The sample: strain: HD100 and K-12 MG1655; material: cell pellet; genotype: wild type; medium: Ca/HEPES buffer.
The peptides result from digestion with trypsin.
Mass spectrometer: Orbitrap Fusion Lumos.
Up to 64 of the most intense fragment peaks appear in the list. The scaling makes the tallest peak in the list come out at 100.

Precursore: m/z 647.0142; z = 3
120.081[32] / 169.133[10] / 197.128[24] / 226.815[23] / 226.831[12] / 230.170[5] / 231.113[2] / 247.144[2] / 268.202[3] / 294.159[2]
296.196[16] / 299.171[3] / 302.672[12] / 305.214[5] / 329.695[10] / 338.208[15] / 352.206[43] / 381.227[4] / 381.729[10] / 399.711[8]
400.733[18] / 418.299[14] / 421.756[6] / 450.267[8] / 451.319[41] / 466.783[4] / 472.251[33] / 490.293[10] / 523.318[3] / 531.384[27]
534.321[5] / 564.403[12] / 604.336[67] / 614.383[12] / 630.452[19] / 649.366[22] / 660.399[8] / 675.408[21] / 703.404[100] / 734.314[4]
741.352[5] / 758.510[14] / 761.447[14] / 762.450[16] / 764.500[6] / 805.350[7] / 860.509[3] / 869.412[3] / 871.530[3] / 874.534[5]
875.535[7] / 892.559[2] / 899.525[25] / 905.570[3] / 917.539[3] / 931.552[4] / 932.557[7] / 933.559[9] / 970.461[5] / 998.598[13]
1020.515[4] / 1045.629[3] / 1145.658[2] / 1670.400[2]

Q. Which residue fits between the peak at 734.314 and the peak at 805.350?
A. Observed difference: 71.036. Matching residue: alanine (A). Residue mass: 71.037.

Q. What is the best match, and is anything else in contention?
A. (tmtpro)-LLVQFTQAM(ox)DPAER 0.99

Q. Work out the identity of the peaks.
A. {"120.08": "imm. F", "305.21": "tag ion", "418.30": "b1", "472.25": "y4", "531.38": "b2", "630.45": "b3", "734.31": "y6", "741.35": "y7-CH4SO", "758.51": "b4", "805.35": "y7", "869.41": "y8-CH4SO", "905.57": "b5", "970.46": "y9-CH4SO"}
Looks chimeric with: (tmtpro)-SAANILGLQAQIK(tmtpro) [z=3] - y1 451.32, b3 534.32, y2 564.40, b5 761.45, b6 874.53, b7 931.55